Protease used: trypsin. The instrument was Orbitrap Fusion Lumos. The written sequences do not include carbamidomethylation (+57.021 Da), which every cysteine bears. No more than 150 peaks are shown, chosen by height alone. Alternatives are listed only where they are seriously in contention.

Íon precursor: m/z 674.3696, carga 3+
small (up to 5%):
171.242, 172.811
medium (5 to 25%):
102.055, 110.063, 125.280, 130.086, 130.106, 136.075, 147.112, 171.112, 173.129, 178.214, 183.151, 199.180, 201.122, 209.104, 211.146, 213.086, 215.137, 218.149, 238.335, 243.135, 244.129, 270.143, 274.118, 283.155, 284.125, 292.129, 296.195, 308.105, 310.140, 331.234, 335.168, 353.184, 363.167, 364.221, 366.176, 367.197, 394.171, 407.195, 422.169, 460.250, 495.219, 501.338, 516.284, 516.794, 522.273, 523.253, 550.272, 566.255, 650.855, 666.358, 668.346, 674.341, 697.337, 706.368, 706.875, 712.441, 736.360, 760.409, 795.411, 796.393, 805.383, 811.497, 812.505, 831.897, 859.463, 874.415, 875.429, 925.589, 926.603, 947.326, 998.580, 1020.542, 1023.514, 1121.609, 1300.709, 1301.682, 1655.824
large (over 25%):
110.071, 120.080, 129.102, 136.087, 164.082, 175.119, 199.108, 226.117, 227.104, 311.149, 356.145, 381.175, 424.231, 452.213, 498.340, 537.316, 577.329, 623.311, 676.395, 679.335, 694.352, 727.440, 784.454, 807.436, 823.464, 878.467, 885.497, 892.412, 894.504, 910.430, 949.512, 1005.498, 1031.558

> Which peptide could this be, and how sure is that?
VEHEALGSSLLTGPEGLLAK
Match confidence: confident

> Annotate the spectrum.
102.055 is imm E | 110.071 is imm H | 129.102 is y1-H2O | 130.086 is y1-NH3 | 130.106 is y1-H2O iso1 | 147.112 is y1 | 201.122 is a2 | 218.149 is y2 | 284.125 is internal-GPE | 331.234 is y3 | 364.221 is y7++ | 366.176 is b3 | 495.219 is b4 | 501.338 is y5 | 566.255 is b5 | 679.335 is b6 | 727.440 is y7 | 736.360 is b7 | 784.454 is y8 | 805.383 is b8-H2O | 885.497 is y9 | 892.412 is b9-H2O | 910.430 is b9 | 998.580 is y10 | 1005.498 is b10-H2O | 1023.514 is b10

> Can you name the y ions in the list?
y1, y2, y3, y5, y7, y8, y9 and y10.

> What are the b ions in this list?
b3, b4, b5, b6, b7, b9 and b10.